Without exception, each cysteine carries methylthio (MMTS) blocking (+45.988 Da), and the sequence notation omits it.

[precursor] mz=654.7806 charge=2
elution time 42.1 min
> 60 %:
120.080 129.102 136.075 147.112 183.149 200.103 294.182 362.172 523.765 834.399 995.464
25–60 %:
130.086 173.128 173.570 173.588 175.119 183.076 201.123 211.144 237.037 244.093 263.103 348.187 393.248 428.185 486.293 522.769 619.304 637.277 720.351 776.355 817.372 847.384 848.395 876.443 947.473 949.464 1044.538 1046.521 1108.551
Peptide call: DCPLNTEAASNK (0.99)
Chemical formula: C51H85N15O21S2
Calculated mass: 1307.5486 Da
Precursor mass error: -1.5 ppm
Intensity explained: 29%
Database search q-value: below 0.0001
Protein's organism: Mus musculus
Observed mass: 1307.547 Da
Residues whose order the peaks leave open: D1-C2, E7-A9, S10-N11
Assignments: [(129.102, "y1-H2O"), (130.086, "y1-NH3"), (147.112, "y1"), (237.037, "a2"), (348.187, "y3"), (522.769, "y10 2+"), (619.304, "y6"), (720.351, "y7"), (817.372, "y8-NH3"), (834.399, "y8"), (947.473, "y9"), (1044.538, "y10")]

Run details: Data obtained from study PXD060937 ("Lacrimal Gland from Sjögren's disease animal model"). Organism(s): Mus musculus. The sample: material: lacrimal gland; strain: NOR/LtJ (NOD-derived); health: Sjögren's disease model (dry eye); time: 38 weeks of age; extract: urea lysate, S-Trap tryptic digest. The enzyme used for digestion was trypsin. The instrument in this experiment was Orbitrap Fusion ETD; ions were fragmented by HCD.